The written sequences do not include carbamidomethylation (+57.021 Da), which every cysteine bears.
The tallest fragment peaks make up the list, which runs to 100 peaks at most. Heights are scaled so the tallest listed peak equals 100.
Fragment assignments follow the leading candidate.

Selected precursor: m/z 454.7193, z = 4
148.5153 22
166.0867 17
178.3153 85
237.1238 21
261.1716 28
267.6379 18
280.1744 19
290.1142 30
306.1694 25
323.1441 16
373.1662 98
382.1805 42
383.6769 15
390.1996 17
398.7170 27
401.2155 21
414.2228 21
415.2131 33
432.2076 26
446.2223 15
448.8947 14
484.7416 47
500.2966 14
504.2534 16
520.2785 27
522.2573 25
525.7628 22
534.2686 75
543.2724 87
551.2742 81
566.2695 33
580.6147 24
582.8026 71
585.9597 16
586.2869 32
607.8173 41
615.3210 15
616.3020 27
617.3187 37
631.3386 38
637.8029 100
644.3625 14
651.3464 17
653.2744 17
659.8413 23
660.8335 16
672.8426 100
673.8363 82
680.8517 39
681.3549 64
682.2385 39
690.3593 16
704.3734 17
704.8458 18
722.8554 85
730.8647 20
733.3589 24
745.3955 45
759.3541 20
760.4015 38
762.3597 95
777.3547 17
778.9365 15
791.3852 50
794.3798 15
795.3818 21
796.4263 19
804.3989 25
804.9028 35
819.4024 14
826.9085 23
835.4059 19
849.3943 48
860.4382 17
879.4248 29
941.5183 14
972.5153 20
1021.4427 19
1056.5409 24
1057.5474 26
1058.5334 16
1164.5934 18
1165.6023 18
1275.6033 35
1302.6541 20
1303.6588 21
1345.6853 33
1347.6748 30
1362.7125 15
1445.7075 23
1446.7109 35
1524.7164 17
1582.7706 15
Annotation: 522.26 y4 | 383.68 y6++ | 730.86 y13++ | 653.27 z5 | 849.39 z7 | 1021.44 z9 | 637.80 z11++ | 722.86 z13++ | 791.39 z14++ | 390.20 b7++ | 525.76 b10++ | 432.21 b12+++ | 373.17 c3 | 543.27 c5 | 796.43 c7 | 398.72 c7++ | 484.74 c9++ | 1164.59 c11 | 582.80 c11++ | 704.85 c13++ | 762.36 c14++ | 551.27 c15+++ | 1275.60 z11+H | 1445.71 z13+H | 1582.77 z14+H | 1165.60 c11 isotope | 1446.71 z13+H isotope
Hits:
#1 MSHLGRPDGVPM[+15.9949]PDKY, 0.99
Modified residues: oxidation on M12
Molecular formula: C78H122N22O24S2
Cleavages seen: 11 of 15
Measured neutral mass: 1814.848 Da

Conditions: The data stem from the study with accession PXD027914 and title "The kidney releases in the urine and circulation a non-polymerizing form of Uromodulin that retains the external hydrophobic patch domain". The sample analysed here came from Homo sapiens. Sample details: method: Orbitrap Fusion Lumos, chymotrypsin digest, EThcD. The proteins underwent chymotrypsin digestion. Fragmentation used: EThcD.